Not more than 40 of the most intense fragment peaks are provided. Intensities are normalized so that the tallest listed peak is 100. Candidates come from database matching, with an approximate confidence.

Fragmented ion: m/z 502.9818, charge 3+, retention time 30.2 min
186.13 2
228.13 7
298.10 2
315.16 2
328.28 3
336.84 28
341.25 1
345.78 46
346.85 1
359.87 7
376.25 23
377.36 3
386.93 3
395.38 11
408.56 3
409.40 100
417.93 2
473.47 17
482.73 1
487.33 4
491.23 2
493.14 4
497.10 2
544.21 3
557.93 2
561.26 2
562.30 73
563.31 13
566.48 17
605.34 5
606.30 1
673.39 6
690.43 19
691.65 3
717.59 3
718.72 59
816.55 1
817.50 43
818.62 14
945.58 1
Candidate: [TMT6plex]-VLYLVQGEK[TMT6plex], probability 0.99
Mods: a TMT 6/10/11-plex tag on the N-terminus and a TMT 6/10/11-plex tag on K9
Chemical formula: C65[13C]8H121N13[15N]2O18
Theoretical neutral mass: 1505.9223 Da
Intensity explained: 81%
Measured neutral mass: 1505.924 Da
Stretches of unproven order: V1-Y3, G7-E8
Fragment matches: 336.84 [y4-18(2+)], 345.78 [y4(2+)], 359.87 [b4(2+)], 376.25 [y1], 377.36 [y1 isotope], 395.38 [y5(2+)], 409.40 [b5(2+)], 473.47 [b6(2+)], 487.33 [y2-18], 497.10 [p-18(3+)], 544.21 [y3-18], 562.30 [y3], 563.31 [y3 isotope], 566.48 [b8(2+)], 605.34 [b3], 606.30 [b3 isotope], 673.39 [y4-17], 690.43 [y4], 817.50 [b5], 818.62 [b5 isotope], 945.58 [b6]

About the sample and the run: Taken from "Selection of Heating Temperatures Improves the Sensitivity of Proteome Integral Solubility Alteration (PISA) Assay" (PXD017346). The specimen is from Homo sapiens. The sample: material: cell line lysate. Digestion enzyme: trypsin. Run on Orbitrap Fusion, fragmented with CID. Low-resolution MS/MS; allow 0.5 m/z on fragment masses.